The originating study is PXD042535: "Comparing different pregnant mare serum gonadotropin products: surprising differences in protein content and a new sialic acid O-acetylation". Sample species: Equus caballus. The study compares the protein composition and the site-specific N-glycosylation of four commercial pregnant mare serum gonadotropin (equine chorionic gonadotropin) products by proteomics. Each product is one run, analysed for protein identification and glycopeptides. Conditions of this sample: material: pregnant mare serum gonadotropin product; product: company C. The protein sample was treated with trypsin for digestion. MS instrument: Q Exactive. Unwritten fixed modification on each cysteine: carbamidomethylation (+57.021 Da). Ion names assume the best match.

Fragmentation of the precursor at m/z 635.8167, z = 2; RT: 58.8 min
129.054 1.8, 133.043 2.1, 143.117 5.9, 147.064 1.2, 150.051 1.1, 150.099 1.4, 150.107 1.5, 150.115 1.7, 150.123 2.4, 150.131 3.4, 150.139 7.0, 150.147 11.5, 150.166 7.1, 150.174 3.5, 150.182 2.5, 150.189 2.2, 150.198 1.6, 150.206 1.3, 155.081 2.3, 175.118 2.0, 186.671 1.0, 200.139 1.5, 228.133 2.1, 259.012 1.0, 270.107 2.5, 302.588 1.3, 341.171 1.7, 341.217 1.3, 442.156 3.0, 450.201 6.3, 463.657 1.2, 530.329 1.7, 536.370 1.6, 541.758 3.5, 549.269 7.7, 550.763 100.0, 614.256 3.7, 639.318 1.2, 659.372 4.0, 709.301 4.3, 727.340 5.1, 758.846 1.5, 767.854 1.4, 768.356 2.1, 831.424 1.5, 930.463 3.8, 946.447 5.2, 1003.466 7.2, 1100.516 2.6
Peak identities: {"y1+ +R": 175.118, "y4+ +ELL": 530.329, "y5+ +E": 659.372, "y7+ +GD": 831.424, "y8+ +D": 946.447, "y9+ +G": 1003.466, "y10+ +P": 1100.516, "y10++": 550.763, "y10-H2O++": 541.758, "a2+": 143.117, "internal PG": 155.081, "internal PGD": 270.107, "internal PGDGD": 442.156}
Proposed sequence: GIPGDGDEELLR
Confidence: 99%
Theoretical neutral mass: 1269.6201 Da | Error: -1.0 ppm | Explained intensity: 58% | Observed mass: 1269.619 Da | Cleavage: one end was not made by the enzyme